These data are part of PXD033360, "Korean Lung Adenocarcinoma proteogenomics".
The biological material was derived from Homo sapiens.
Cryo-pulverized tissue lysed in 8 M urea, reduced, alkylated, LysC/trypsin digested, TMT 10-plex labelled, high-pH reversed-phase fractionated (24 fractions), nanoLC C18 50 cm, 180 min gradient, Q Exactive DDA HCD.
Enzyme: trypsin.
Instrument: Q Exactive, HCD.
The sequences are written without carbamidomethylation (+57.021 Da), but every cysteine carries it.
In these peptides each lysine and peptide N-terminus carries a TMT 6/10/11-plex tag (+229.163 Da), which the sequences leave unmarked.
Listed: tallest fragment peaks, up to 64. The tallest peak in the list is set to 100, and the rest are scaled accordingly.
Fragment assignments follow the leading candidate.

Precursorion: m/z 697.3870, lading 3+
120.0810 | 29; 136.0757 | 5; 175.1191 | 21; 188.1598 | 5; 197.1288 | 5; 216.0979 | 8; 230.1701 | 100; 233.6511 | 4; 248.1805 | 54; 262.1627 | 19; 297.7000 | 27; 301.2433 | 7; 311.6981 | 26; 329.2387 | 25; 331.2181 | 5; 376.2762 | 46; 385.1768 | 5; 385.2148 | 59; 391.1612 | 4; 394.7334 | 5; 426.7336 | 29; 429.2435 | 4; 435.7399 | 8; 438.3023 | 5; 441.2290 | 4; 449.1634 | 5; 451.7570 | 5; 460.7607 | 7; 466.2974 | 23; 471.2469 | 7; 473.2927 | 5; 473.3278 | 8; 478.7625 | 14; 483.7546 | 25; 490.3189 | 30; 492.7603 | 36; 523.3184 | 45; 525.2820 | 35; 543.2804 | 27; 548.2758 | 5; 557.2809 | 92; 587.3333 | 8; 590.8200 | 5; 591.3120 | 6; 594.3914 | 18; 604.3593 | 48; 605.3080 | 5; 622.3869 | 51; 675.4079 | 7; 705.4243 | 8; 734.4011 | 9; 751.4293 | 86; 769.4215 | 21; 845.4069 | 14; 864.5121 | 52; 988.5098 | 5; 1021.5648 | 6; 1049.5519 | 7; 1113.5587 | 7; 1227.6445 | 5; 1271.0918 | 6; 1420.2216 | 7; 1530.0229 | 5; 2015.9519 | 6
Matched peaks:
  376.2762 y1
  490.3189 y2
  604.3593 y3
  751.4293 y4
  864.5121 y5
  329.2387 b1
  466.2974 b2
  233.6511 b2^2+
  523.3184 b3
  262.1627 b3^2+
  622.3869 b4
  311.6981 b4^2+
  769.4215 b5
  385.2148 b5^2+
  435.7399 b6^2+
  492.7603 b7^2+
  1113.5587 b8
  557.2809 b8^2+
  473.2927 y2-NH3
  587.3333 y3-NH3
  734.4011 y4-NH3
  705.4243 b5-CH4SO
  426.7336 b6-H2O^2+
  483.7546 b7-H2O^2+
  1049.5519 b8-CH4SO
  548.2758 b8-H2O^2+
  605.3080 b9-NH3^2+
  301.2433 a1
  438.3023 a2
  594.3914 a4
  216.0979 internal TN
  120.0810 immonium F
  230.1701 whole tag
Call: VHGVM[Oxidation]TNEIIFNNK, 99%
Modified residues: oxidation on M5; Molecular formula: C87[13C]8H154N22[15N]2O26S; Mass error: -0.2 ppm; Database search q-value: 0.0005; Protein match: Mucin-5AC (MUC5AC, P98088); Measured neutral mass: 2089.139 Da; Cleavage: one end was not made by the enzyme